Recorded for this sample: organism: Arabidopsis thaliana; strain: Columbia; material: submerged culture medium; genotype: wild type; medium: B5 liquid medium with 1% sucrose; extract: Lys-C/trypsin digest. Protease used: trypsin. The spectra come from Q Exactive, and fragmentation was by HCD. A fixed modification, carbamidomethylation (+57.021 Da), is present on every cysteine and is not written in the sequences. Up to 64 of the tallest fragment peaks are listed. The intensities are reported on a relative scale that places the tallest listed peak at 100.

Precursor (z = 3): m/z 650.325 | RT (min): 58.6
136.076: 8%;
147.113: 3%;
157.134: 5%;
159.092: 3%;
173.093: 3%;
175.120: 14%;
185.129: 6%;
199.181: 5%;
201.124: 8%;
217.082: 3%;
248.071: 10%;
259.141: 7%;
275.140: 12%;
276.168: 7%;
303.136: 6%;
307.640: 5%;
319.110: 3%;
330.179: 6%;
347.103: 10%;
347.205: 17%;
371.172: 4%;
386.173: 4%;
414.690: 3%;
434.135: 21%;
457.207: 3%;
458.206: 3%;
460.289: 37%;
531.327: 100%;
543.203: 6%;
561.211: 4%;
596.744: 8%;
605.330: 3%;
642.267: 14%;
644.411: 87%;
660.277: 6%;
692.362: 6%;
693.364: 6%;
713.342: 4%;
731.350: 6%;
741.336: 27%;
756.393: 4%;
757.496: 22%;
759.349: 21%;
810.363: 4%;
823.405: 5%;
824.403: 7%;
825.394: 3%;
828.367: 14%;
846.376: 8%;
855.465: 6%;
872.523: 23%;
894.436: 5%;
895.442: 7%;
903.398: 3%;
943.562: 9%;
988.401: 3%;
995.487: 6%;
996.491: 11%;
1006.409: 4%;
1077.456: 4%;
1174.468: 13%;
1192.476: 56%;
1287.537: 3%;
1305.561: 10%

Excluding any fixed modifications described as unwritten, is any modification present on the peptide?
Nope.

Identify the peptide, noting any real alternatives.
1. ECDRVVSCADIIALATR, probability 99%

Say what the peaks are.
internal IA-28 at 157.134 | internal AT at 173.093 | y1 at 175.120 | internal IA at 185.129 | internal SC at 248.071 | y2-17 at 259.141 | y2 at 276.168 | internal SCA at 319.110 | y3-17 at 330.179 | internal CAD at 347.103 | y3 at 347.205 | b6-18^2+ at 371.172 | b7-18^2+ at 414.690 | internal SCAD at 434.135 | y4 at 460.289 | y5 at 531.327 | b4-18 at 543.203 | b4 at 561.211 | b10^2+ at 596.744 | b5-18 at 642.267 | y6 at 644.411 | b5 at 660.277 | a6 at 731.350 | b6-18 at 741.336 | y7 at 757.496 | b6 at 759.349 | b7-18 at 828.367 | b7 at 846.376 | y8 at 872.523 | y9 at 943.562 | b8-18 at 988.401 | b8 at 1006.409 | b9 at 1077.456 | b10-18 at 1174.468 | b10 at 1192.476 | b11 at 1305.561

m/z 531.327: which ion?
m/z 531.327 corresponds to y5, i.e. the last 5 residues (ALATR), charge 1+.